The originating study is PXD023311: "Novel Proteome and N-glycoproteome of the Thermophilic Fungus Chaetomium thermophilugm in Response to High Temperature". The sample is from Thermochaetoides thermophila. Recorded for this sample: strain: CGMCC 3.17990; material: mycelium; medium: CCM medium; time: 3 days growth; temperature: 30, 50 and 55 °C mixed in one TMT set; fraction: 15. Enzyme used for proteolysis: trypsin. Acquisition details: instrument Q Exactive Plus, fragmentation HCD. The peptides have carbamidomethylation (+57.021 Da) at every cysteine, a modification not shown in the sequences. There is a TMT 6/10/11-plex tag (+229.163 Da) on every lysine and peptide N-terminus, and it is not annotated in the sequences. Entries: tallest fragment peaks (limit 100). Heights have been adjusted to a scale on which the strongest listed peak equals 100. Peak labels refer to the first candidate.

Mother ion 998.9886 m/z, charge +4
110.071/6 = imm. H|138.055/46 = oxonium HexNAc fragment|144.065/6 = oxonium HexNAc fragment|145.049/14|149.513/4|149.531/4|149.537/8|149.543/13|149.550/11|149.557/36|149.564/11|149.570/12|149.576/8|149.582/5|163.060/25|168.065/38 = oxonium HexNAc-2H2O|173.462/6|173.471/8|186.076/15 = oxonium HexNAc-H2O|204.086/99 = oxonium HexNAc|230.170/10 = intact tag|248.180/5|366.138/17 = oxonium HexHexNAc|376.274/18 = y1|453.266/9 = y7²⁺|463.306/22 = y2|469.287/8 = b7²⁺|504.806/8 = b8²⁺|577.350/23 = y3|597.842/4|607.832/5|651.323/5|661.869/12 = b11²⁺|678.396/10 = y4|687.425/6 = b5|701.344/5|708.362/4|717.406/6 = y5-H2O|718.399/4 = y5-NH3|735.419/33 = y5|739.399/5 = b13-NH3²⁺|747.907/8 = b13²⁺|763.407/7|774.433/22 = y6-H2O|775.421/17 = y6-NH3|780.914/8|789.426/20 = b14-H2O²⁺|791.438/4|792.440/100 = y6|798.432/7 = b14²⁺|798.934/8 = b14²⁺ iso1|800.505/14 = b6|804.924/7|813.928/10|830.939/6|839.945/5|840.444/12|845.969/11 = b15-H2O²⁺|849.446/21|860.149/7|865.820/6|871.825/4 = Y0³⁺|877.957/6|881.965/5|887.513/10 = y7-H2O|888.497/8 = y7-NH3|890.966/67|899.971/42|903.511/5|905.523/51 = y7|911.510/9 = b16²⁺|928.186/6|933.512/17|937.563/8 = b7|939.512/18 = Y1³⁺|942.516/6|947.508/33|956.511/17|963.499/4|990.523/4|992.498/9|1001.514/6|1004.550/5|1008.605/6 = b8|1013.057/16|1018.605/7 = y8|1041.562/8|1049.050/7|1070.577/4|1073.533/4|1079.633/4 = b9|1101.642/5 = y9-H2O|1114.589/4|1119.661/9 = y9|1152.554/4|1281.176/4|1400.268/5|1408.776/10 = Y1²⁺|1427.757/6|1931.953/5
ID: LSGVTIHAAN(HexNAc2Hex6)ETATILGGTNSK with an M+1 precursor
How sure: 0.90
Mods: an N-glycan of composition HexNAc2Hex6 on N10
Monoisotopic mass: 3990.9296 Da
Backbone bonds with an ion: 15 of 21
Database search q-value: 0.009
Organism: Chaetomium thermophilum
Residues whose order the peaks leave open: L1-T5, N10-E11, T12-A13